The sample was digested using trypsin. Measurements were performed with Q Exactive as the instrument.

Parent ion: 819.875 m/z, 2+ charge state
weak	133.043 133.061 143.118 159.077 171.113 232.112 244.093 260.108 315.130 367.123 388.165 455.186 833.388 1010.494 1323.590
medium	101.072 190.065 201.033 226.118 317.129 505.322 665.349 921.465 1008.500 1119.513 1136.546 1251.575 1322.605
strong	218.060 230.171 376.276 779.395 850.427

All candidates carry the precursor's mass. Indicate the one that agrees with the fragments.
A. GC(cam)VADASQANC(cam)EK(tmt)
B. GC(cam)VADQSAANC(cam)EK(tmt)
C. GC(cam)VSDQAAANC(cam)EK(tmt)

Result: B, GC(cam)VADQSAANC(cam)EK(tmt). The matched b and y ions number 11 for A, 13 for B and 9 for C.

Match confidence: 0.99
Ion assignments:
101.072 imm(Q)
133.043 imm(C(cam))
143.118 internal VA-CO
159.077 internal SA
171.113 internal VA
190.065 a2
218.060 b2
230.171 tag ion
232.112 internal C(cam)V-CO
244.093 internal DQ
260.108 internal C(cam)V
315.130 internal ADQ
317.129 b3
376.276 y1
388.165 b4
505.322 y2
665.349 y3
779.395 y4
850.427 y5
921.465 y6
1008.500 y7
1136.546 y8
1251.575 y9
1322.605 y10